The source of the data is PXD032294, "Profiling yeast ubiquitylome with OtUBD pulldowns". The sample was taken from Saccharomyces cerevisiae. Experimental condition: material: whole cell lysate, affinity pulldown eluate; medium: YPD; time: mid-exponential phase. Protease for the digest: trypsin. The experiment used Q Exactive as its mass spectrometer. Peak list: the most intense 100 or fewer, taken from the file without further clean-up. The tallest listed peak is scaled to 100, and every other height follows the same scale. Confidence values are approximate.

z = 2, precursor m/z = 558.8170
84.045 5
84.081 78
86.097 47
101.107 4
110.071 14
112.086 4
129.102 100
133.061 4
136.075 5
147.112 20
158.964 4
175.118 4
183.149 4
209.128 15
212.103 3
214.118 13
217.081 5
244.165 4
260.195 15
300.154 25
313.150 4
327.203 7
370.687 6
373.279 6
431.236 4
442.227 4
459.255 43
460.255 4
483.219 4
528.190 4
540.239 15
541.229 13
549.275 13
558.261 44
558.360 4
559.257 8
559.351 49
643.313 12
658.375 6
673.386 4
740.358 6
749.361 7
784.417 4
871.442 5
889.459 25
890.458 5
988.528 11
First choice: KVSETIPNTK
Estimated confidence: confident
Mods: none; Elemental formula: C48H85N13O17; Precursor error: +0.7 ppm; Matched intensity: 53%; Cleavages seen: 5 of 9; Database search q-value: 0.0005; Protein match: General negative regulator of transcription subunit 1 (CDC39, P25655); Position in protein: 331-340; Taxon: Saccharomyces cerevisiae; Order taken from the database: S3-E4, T5-I6, P7-T9
Labelled peaks: 147.112 y1, 459.255 y4, 673.386 y6, 889.459 y8, 988.528 y9, 658.375 b6, 129.102 y1-H2O, 442.227 y4-NH3, 784.417 y7-H2O, 871.442 y8-H2O, 101.107 a1, 313.150 int(PNT), 84.045 immonium E-H2O, 84.081 immonium K-NH3, 86.097 immonium L/I, 460.255 y4 13C, 890.458 y8 13C